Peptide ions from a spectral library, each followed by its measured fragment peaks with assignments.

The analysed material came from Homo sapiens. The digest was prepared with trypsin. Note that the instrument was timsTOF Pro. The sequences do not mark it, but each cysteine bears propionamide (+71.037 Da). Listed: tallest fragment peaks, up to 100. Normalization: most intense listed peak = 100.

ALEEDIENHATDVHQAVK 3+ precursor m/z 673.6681
304.154 ... 6
315.771 ... 6
318.318 ... 8
340.151 ... 7
347.209 ... 6
349.175 ... 6
374.117 ... 8 int(EED)
377.114 ... 6
399.186 ... 14
407.679 ... 6
421.186 ... 11
428.261 ... 7
437.215 ... 35
485.204 ... 8
487.262 ... 13
488.589 ... 6
506.239 ... 7
517.607 ... 6
523.224 ... 12
527.205 ... 6
547.296 ... 6
548.234 ... 6
549.221 ... 6
561.247 ... 6
581.313 ... 7
581.570 ... 6
582.332 ... 8 y(5)
587.735 ... 6
593.251 ... 7
594.320 ... 11
600.617 ... 7
601.249 ... 8
601.688 ... 10
607.753 ... 18
610.318 ... 13 y(11)^2+
611.262 ... 18
615.774 ... 8
616.640 ... 6
618.353 ... 11
629.731 ... 13
634.619 ... 7
635.273 ... 8
636.298 ... 12
642.130 ... 7
642.731 ... 6
643.987 ... 6
644.284 ... 9
652.315 ... 6
657.287 ... 8
659.000 ... 8
661.222 ... 6
663.677 ... 8
665.830 ... 14 y(12)-H2O^2+
675.828 ... 8
682.411 ... 8
687.294 ... 8
704.308 ... 9
707.330 ... 7
725.374 ... 7
730.837 ... 6
731.381 ... 10 y(13)^2+
731.881 ... 14 y(13)^2+ isotope
732.373 ... 8
738.762 ... 7
740.299 ... 19
745.344 ... 6
751.812 ... 7
766.816 ... 7
773.433 ... 6
774.334 ... 10
787.349 ... 6
788.896 ... 26 y(14)^2+
789.388 ... 9
796.426 ... 7 y(7)
808.370 ... 13
808.387 ... 16
823.335 ... 29
835.349 ... 12
841.353 ... 12
844.884 ... 9 y(15)-NH3^2+
844.913 ... 6
845.434 ... 6
853.409 ... 37 y(15)^2+
856.374 ... 13
861.413 ... 6
867.352 ... 10
879.423 ... 19
897.471 ... 9 y(8)
908.931 ... 7 y(16)-H2O^2+
909.417 ... 8 y(16)-NH3^2+
917.931 ... 100 y(16)^2+
918.461 ... 8
968.511 ... 9 y(9)
973.389 ... 7
974.975 ... 7
994.472 ... 12
998.423 ... 12
1032.503 ... 7
1044.451 ... 18
1105.587 ... 7 y(10)
Confidence in the match: near certain